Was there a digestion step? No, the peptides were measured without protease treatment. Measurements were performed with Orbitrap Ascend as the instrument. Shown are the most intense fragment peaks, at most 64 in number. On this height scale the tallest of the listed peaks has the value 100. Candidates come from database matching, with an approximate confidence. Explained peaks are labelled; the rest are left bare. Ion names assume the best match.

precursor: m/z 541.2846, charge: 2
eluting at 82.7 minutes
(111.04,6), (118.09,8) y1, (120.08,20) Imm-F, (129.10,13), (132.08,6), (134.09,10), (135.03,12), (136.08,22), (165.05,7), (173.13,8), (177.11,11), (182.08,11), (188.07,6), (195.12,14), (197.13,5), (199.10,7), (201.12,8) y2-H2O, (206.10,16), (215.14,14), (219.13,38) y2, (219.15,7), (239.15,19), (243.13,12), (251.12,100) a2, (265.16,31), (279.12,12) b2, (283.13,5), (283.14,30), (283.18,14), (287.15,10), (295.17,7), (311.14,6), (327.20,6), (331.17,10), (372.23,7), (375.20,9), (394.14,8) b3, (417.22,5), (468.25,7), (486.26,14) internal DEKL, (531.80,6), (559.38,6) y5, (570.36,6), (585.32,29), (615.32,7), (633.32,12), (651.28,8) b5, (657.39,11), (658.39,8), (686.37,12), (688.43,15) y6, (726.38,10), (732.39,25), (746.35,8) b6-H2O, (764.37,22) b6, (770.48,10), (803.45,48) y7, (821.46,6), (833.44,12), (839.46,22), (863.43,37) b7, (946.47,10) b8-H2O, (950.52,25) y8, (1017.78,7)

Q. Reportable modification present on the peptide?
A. No, none to report.

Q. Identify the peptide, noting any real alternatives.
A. MFDEKLVTV
Match confidence: confident
Other contenders: -